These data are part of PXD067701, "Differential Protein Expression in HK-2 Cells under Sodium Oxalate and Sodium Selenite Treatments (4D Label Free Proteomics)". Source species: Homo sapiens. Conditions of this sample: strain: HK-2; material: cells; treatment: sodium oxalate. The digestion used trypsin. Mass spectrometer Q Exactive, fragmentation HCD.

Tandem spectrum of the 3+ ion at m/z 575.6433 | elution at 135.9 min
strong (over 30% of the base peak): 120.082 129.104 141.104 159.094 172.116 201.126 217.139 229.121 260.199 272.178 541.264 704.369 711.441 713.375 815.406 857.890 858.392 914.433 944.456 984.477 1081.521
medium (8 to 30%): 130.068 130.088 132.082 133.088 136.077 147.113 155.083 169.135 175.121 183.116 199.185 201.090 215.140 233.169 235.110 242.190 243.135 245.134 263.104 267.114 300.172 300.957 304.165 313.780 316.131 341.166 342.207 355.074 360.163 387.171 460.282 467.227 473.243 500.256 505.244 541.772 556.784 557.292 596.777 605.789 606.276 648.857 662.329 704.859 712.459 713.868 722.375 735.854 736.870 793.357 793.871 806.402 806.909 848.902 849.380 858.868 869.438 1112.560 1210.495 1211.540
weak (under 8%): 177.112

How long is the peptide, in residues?
Its length is 14 residues.

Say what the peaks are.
[(147.113, "y1+ +K"), (260.199, "y2+ +I"), (460.282, "y4+ +AE"), (722.375, "y6+ +FD"), (869.438, "y7+ +F"), (984.477, "y8+ +D"), (1112.560, "y9+ +K"), (556.784, "y9++"), (648.857, "y11++ +AI"), (713.375, "y12++ +E"), (806.402, "y13++ +W"), (300.172, "b2+ +IW"), (500.256, "b4+ +EA"), (129.104, "y1-H2O+"), (130.088, "y1-NH3+"), (242.190, "y2-H2O+"), (557.292, "y5-H2O+"), (704.369, "y6-H2O+"), (704.859, "y12-NH3++"), (272.178, "a2+"), (387.171, "int(WEA)"), (120.082, "Imm-F"), (159.094, "Imm-W"), (806.909, "y13++ isotope")]

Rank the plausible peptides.
IWEAIKDFFDAEIK (99%)

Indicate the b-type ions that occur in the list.
b2 and b4.